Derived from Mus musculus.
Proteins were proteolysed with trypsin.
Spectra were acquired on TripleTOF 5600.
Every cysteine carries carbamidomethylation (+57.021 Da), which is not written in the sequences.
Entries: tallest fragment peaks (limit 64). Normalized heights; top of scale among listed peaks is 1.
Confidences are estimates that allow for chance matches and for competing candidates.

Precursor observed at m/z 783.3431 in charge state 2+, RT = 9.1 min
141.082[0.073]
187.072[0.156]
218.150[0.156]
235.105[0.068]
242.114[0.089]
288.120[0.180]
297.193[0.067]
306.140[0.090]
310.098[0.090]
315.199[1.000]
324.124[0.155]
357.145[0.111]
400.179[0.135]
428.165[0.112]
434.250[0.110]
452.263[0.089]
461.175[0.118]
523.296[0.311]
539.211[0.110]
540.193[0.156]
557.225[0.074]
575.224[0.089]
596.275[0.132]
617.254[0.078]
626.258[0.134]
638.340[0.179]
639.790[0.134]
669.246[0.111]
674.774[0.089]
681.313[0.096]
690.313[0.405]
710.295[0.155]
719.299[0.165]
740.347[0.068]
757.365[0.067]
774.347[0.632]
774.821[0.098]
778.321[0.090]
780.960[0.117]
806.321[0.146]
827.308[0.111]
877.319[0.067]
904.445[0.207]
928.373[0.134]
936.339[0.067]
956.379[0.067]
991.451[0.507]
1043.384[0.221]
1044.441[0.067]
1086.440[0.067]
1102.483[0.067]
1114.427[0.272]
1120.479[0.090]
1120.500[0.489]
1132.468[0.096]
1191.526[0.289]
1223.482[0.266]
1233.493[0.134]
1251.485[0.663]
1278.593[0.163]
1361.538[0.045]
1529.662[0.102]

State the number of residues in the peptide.
The peptide has 15 residues.

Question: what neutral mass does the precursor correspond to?
Using (m/z − 1.00728) × 2, the mass is 1564.672 Da.

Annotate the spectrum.
218.15 y2 +AK | 315.20 y3 +P | 452.26 y4 +H | 523.30 y5 +A | 904.45 y8 +EHD | 991.45 y9 +S | 1120.50 y10 +E | 1191.53 y11 +A | 596.28 y11^2 | 1278.59 y12 +S | 639.79 y12^2 | 690.31 y13^2 +T | 187.07 b2 +GE | 288.12 b3 +T | 575.22 b6 +SAE | 928.37 b9 +SEH | 1043.38 b10 +D | 1114.43 b11 +A | 1251.49 b12 +H | 626.26 b12^2 | 674.77 b13^2 +P | 710.30 b14^2 +A | 297.19 y3-18 | 434.25 y4-18 | 757.37 y7-18 | 1102.48 y10-18 | 681.31 y13-18^2 | 357.15 b4-18 | 557.23 b6-18 | 1233.49 b12-18 | 617.25 b12-18^2 | 1086.44 a11 | 774.35 prec-18^2 | 774.82 prec-17^2

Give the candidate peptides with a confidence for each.
* GETSAESEHDAHPAK - 99%

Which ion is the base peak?
At m/z 315.199 the ion is y3, which denotes the last 3 residues (PAK), charge 1+.